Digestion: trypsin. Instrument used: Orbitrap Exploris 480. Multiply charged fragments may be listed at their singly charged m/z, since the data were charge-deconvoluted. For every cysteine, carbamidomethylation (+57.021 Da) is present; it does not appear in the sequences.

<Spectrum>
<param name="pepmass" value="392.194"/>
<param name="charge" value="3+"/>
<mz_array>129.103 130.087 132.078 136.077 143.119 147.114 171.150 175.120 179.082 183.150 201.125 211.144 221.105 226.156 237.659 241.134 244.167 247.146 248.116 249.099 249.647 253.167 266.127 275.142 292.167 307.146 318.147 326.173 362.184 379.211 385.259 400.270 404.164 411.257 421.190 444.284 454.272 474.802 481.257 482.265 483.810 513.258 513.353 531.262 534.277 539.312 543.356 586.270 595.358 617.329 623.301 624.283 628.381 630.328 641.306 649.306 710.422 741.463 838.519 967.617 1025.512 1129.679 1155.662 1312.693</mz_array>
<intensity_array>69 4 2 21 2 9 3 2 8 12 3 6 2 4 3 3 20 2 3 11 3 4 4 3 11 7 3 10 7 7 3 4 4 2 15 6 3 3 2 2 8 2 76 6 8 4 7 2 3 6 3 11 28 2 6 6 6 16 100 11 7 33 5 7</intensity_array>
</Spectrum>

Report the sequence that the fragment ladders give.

The precursor at m/z 392.194, charge 3+, has a neutral mass of 1173.560 Da.

y series read C-terminus first; origin at water plus a proton (19.018):
y1 147.114: +128.096 = K
y2 307.146: +160.032 = C(+57.02)
y3 421.190: +114.044 = N
y4 534.277: +113.087 = L/I
y5 649.306: +115.029 = D
From the last y ion to the whole peptide (MH+): 525.26 = an unread stretch

With a proton (1.007) as the starting point, the b ladder from the N-terminus reads:
b2 266.127: +265.120 = a mass that would fit H + Q
b3 379.211: +113.084 = L/I
b5 641.306: +262.095 = a mass that would fit D + F, or M + M

Between the cleavages of b 379.211 and y 649.306, by the precursor mass: 147.06 = F

These steps get as far as [265.120]LFDLNCK, leaving the gaps open. Read L as L or I.

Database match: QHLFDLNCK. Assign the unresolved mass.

265.120 = QH (calculated 265.117)
The peptide's calculated mass is 1173.560 Da.

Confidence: firm
Peak assignments: 129.103: y(1)-H2O, 130.087: y(1)-NH3, 147.114: y(1), 248.116: b(2)-H2O, 249.099: b(2)-NH3, 266.127: b(2), 307.146: y(2), 362.184: b(3)-NH3, 379.211: b(3), 404.164: y(3)-NH3, 421.190: y(3), 534.277: y(4), 623.301: b(5)-H2O, 624.283: b(5)-NH3, 641.306: b(5), 649.306: y(5)